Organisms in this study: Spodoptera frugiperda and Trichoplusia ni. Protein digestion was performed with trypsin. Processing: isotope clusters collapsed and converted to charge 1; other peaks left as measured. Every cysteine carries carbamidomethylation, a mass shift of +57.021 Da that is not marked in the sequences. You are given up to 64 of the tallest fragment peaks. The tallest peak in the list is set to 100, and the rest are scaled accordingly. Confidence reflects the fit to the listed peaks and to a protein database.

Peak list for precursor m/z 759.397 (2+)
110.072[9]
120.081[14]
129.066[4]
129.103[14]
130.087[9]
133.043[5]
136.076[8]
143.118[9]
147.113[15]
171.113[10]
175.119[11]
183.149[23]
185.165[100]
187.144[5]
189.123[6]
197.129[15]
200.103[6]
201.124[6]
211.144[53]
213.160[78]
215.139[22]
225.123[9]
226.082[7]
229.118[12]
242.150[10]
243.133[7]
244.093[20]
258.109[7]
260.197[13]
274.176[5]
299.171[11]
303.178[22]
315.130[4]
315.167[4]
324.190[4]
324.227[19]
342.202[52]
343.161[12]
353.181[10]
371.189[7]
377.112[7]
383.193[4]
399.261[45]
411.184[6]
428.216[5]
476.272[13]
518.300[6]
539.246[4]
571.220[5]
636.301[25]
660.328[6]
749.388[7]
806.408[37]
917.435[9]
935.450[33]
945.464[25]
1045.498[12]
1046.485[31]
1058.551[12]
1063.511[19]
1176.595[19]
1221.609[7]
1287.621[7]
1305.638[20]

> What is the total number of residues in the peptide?
13 amino acid residues.

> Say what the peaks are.
| m/z | ion |
|---|---|
| 147.113 | y1 +K |
| 260.197 | y2 +L |
| 476.272 | y4 +SE |
| 636.301 | y5 +C |
| 749.388 | y6 +L |
| 806.408 | y7 +G |
| 935.450 | y8 +E |
| 1063.511 | y9 +Q |
| 1176.595 | y10 +I |
| 1305.638 | y11 +E |
| 213.160 | b2 +LV |
| 342.202 | b3 +E |
| 129.103 | y1-H2O |
| 130.087 | y1-NH3 |
| 917.435 | y8-H2O |
| 1045.498 | y9-H2O |
| 1046.485 | y9-NH3 |
| 1287.621 | y11-H2O |
| 324.190 | b3-H2O |
| 185.165 | a2 |
| 143.118 | int GL-CO |
| 171.113 | int GL |
| 201.124 | int VE-CO |
| 215.139 | int EI-CO |
| 225.123 | int EI-H2O |
| 229.118 | int VE |
| 242.150 | int IQ |
| 243.133 | int EI |
| 258.109 | int QE |
| 315.130 | int QEG |
| 377.112 | int CSE |
| 428.216 | int IQEG |
| 133.043 | imm. C(cam) |

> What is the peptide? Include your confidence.
LVEIQEGLCSELK (confidence 99%)

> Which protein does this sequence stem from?
Cysteine-rich with EGF-like domain protein 2 (LOC126911459, A0A9R0DVU5, Spodoptera frugiperda), residues 83 to 95.

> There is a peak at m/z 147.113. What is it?
The identity of the m/z 147.113 peak is y1: the last residue (K), charge 1+.

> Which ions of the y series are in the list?
y1, y2, y4, y5, y6, y7, y8, y9, y10 and y11.